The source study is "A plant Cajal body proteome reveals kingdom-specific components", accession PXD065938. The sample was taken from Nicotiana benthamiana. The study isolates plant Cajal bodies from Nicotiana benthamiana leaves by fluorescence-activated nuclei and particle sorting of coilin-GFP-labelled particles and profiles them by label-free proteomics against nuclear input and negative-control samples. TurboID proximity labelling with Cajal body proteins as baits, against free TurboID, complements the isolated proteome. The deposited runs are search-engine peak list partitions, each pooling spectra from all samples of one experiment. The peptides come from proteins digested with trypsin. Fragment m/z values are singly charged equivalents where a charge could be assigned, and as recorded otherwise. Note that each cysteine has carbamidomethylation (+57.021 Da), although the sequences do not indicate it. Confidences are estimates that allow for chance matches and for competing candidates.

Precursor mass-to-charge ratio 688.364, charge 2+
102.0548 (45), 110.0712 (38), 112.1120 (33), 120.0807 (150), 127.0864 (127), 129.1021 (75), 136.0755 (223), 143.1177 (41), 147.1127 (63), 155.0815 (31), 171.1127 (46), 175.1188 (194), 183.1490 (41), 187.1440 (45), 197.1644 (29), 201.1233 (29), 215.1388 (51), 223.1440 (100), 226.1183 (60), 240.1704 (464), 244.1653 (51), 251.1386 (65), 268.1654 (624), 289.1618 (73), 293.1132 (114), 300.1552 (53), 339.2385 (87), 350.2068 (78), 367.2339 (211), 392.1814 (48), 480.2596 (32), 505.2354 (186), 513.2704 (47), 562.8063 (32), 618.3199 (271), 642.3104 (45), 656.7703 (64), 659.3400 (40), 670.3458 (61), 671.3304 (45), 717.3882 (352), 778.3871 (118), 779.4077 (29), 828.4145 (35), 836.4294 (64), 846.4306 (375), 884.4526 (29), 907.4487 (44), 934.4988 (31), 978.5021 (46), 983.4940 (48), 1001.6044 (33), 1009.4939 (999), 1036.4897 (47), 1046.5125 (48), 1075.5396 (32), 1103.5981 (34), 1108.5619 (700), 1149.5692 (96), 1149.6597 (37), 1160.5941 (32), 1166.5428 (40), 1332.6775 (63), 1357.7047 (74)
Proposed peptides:
1. (+26)-QLVYEVISENR (75%)
Annotation: y_1 (175.1188), y_2 (289.1618), y_4 (505.2354), y_5 (618.3199), y_6 (717.3882), y_7 (846.4306), y_8 (1009.4939), y_9 (1108.5619), b_1 (155.0815), b_2 (268.1654), b_3 (367.2339), b_5 (659.3400), y_7-H2O (828.4145), b_2-NH3 (251.1386), b_3-NH3 (350.2068), b_4-NH3 (513.2704), b_5-NH3 (642.3104), a_1 (127.0864), a_2 (240.1704), a_3 (339.2385), int. IS (201.1233), int. YE (293.1132), int. VYE (392.1814), E immonium (102.0548), Y immonium (136.0755)